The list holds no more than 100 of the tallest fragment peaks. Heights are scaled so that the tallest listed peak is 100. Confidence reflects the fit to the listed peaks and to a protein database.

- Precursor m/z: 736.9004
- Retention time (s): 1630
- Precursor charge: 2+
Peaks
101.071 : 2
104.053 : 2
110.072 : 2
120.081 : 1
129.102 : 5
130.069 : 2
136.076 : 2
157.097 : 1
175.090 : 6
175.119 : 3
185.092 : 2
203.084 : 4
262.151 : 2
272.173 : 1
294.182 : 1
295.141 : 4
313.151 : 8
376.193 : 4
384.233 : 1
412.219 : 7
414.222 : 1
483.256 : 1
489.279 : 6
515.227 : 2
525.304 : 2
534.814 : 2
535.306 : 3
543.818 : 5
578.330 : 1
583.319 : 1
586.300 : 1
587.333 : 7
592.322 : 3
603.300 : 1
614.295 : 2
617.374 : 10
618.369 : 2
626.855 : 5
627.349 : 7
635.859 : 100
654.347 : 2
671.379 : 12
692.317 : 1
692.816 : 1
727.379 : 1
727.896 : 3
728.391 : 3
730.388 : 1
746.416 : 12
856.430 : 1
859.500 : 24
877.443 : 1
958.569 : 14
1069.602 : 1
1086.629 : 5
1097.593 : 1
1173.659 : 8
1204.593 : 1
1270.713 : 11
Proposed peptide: MAPSQVLEKLNSR
Estimated probability: 99%
Bond coverage: 12 of 12 | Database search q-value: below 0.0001 | Protein: Ribosome-binding factor A (rbfA, B2UQQ2) | Residues: 55-67 | Protein's organism: Akkermansia muciniphila | Observed mass: 1471.786 Da
What each peak is: imm Q = 101.071; imm M = 104.053; int PS-CO = 157.097; a_2 = 175.090; y_1 = 175.119; int PS = 185.092; b_2 = 203.084; y_2 = 262.151; int PSQ-H2O = 295.141; int PSQ = 313.151; y_3 = 376.193; int PSQV = 412.219; y_4 = 489.279; b_5 = 515.227; int PSQVL = 525.304; y_9-H2O++ = 534.814; y_9-NH3++ = 535.306; y_9++ = 543.818; y_10-H2O++ = 578.330; a_6 = 586.300; y_10++ = 587.333; b_6 = 614.295; y_5 = 617.374; y_11-H2O++ = 626.855; y_11-NH3++ = 627.349; y_11++ = 635.859; int PSQVLE = 654.347; y_12++ = 671.379; b_7 = 727.379; p-H2O++ = 727.896; p-NH3++ = 728.391; y_6 = 746.416; b_8 = 856.430; y_7 = 859.500; y_8 = 958.569; y_9-NH3 = 1069.602; y_9 = 1086.629; b_10 = 1097.593; y_10 = 1173.659; y_11 = 1270.713

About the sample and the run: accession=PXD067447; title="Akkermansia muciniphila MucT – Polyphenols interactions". Sample from Akkermansia muciniphila ATCC BAA-835. The sample: strain: MucT (ATCC BAA-835); material: cells; medium: basal medium; treatment: vehicle control; time: 12 h. Digestion protease: trypsin. Fragmentation was carried out by HCD, with Orbitrap Exploris 480 as the instrument.